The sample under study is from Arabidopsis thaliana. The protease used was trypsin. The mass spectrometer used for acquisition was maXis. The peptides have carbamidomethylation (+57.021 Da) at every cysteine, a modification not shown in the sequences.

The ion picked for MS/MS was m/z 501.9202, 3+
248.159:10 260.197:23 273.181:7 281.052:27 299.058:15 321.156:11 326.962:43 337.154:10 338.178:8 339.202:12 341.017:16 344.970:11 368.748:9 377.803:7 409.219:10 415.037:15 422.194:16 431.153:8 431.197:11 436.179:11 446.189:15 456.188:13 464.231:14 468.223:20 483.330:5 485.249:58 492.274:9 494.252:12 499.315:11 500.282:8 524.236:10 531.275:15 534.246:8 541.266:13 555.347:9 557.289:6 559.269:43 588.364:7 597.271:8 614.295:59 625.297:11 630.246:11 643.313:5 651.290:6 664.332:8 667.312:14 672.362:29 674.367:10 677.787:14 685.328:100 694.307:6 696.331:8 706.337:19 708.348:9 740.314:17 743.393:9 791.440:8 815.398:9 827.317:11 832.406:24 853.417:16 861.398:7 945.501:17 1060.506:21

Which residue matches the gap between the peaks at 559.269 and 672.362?
The step is 113.093; leucine or isoleucine (L/I) has residue mass 113.084 and matches it.

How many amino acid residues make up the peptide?
It contains 12 residues.

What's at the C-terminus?
Arginine (R)

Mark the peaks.
321.156 y2-NH3; 338.178 y2; 446.189 internal SDKD; 464.231 y7-H2O++; 468.223 y3-NH3; 485.249 y3; 531.275 a5; 541.266 b5-H2O; 559.269 b5; 597.271 y4-NH3; 614.295 y4; 643.313 y10-H2O++; 667.312 y5-H2O; 672.362 b6; 685.328 y5; 832.406 y6; 945.501 y7; 1060.506 y8

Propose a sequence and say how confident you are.
- ISDKDLFAEFYR, very high, 99%

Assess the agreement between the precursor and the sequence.
m/z calculated: 501.9208. Resulting error: -1.2 ppm.